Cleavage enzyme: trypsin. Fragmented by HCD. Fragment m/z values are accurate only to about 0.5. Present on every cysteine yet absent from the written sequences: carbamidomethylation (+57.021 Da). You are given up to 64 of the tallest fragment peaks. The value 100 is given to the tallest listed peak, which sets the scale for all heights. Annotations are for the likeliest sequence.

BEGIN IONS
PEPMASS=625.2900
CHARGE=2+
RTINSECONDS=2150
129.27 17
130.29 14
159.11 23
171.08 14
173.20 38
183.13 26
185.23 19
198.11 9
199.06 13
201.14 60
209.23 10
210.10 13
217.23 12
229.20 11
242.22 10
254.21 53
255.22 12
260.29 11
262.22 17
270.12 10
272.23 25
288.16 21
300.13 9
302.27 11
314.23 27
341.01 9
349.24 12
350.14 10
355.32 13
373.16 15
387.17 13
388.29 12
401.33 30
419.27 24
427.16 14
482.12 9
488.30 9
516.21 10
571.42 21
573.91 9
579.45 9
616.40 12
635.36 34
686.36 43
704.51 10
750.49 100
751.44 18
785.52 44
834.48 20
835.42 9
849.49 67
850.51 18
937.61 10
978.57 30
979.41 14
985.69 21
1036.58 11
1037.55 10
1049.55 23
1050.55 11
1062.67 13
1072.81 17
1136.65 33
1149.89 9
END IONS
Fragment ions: y3 +M(+15.99)PR (419.27); y5 +TD (635.36); y6 +D (750.49); y7 +V (849.49); y9 +AE (1049.55); y10 +S (1136.65); b2 +LS (201.14); b4 +AE (401.33); b2-H2O (183.13); a2 (173.20); b3-H2O or y2-H2O (254.21); y2 or b3 (272.23); y8 or b9 (978.57); parent-H2O^2 (616.40); y6 isotope (751.44); y7 isotope (850.51); y9 isotope (1050.55)
Suggested sequence: LSAEVDTDM(+15.99)PR
Estimated confidence: strong
Runners-up: LSAEVDTDMP(+15.99)R (very weak)
Mods: oxidation on M9
Calculated mass: 1248.5656 Da
Precursor mass error: -0.1 ppm
Cleavages seen: 6 of 10
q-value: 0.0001